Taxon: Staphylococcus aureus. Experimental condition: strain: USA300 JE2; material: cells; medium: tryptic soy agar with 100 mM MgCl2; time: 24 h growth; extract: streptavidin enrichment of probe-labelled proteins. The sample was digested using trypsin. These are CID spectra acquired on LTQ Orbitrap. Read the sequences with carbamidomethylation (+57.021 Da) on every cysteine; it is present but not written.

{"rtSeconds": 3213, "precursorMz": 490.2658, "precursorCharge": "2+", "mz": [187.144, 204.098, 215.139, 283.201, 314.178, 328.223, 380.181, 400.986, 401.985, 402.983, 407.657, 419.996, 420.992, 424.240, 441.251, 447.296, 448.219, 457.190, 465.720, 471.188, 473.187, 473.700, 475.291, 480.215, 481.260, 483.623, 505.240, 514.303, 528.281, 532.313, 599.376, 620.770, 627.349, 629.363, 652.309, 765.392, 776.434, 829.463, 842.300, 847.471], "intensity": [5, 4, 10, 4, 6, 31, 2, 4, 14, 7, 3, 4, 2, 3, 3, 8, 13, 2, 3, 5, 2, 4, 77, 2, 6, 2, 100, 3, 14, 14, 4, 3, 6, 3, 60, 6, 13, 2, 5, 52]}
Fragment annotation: 204.098 = y2, 448.219 = y4, 505.240 = y5, 652.309 = y6, 765.392 = y7, 215.139 = b2, 328.223 = b3, 475.291 = b4, 532.313 = b5, 629.363 = b6, 776.434 = b7, 847.471 = b8, 514.303 = b5-H2O, 829.463 = b8-H2O, 187.144 = a2, 447.296 = a4, 481.260 = parent-H2O++
First choice: TLLFGPFAN
Match confidence: 0.99
Modifications: none; Molecular formula: C48H70N10O12; Precursor error: -0.4 ppm; Share of listed intensity explained: 79%; Backbone bonds with an ion: 7 of 8; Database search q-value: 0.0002; Protein match: Probable malate:quinone oxidoreductase 2 (mqo2, P65424); Species: Staphylococcus aureus; Specificity: one end was not made by the enzyme; Order taken from the database: T1-L2